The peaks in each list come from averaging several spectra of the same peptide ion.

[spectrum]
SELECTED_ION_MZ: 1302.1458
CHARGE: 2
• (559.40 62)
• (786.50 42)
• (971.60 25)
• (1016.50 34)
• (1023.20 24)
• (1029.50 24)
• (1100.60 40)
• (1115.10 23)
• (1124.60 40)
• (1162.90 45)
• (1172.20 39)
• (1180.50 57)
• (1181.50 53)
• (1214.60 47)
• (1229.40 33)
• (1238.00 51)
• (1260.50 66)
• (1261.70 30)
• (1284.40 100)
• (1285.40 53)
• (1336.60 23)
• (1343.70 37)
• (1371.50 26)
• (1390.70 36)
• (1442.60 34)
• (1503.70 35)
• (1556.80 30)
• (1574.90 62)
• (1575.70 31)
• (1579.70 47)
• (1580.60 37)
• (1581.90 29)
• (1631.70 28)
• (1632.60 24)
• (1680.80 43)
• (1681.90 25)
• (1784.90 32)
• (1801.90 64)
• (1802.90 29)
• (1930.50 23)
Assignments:
559.40 → y5+
1016.50 → y19++
1023.20 → b19++
1029.50 → y10+
1100.60 → y11+
1115.10 → b21++
1124.60 → y21++
1214.60 → y12+
1238.00 → y23++
1260.50 → b11+
1261.70 → b11+ M+1
1343.70 → y13+
1371.50 → b12-H2O+
1442.60 → y14+
1503.70 → b13+
1556.80 → b14-H2O+
1574.90 → b14+
1579.70 → y15+
1580.60 → y15+ M+1
1631.70 → b15+
1632.60 → b15+ M+1
1680.80 → y16+
1681.90 → y16+ M+1
1801.90 → b17+
1802.90 → b17+ M+1
Best candidate: EILSEMGYTHVENAGGLKDIAMPK
Posterior probability: 99%
Competing matches: nothing close
PTMs: none | Elemental formula: C113H183N29O37S2 | Monoisotopic mass: 2602.2771 Da | Intensity explained: 61% | Bond coverage: 14 of 23 | From protein: Thiosulfate sulfurtransferase PspE (pspE, P23857) | Protein positions: 78-101 | Order not shown by the fragments: S4-E5, M6-Y8, G16-L17, K18-D19, I20-A21, M22-K24

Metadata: Origin (species): Escherichia coli. Acquired with CID fragmentation. MS2 resolution: low (0.5 m/z tolerance).